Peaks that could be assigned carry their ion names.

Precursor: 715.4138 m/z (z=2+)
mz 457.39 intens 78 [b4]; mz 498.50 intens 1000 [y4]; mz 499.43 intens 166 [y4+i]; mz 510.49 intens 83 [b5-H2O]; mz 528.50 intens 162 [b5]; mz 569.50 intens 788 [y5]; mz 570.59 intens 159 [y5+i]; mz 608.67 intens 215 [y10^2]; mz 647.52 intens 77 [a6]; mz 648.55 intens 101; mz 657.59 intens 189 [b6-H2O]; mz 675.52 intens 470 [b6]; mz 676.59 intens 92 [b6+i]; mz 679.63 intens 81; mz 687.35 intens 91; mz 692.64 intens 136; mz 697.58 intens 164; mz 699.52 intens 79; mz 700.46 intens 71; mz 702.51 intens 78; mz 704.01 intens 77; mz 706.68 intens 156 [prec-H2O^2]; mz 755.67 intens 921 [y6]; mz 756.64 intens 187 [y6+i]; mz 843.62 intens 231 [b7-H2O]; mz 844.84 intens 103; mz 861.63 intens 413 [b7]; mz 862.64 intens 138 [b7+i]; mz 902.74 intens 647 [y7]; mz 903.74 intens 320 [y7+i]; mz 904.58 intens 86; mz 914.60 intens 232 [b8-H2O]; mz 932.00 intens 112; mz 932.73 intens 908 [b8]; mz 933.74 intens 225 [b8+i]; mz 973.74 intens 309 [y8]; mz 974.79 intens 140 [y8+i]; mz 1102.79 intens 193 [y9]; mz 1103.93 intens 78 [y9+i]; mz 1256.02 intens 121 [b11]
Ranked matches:
- TLLEAFWAPIIR, 0.99
Formula: C70H108N16O16
Calculated monoisotopic mass: 1428.8129 Da
Intensity explained: 88%
Cleavages seen: 8 of 11
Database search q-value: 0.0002
Neutral mass: 1428.813 Da

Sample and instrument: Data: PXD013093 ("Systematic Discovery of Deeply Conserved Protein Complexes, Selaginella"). Taxon: Selaginella moellendorffii. Experimental condition: run type: fraction series; material: green tissue; extract: native protein extract, size exclusion chromatography; fraction: SEC fraction 04. For digestion, trypsin was used. What were the spectra measured on? Orbitrap Fusion Lumos. Low-resolution MS/MS; allow 0.5 m/z on fragment masses.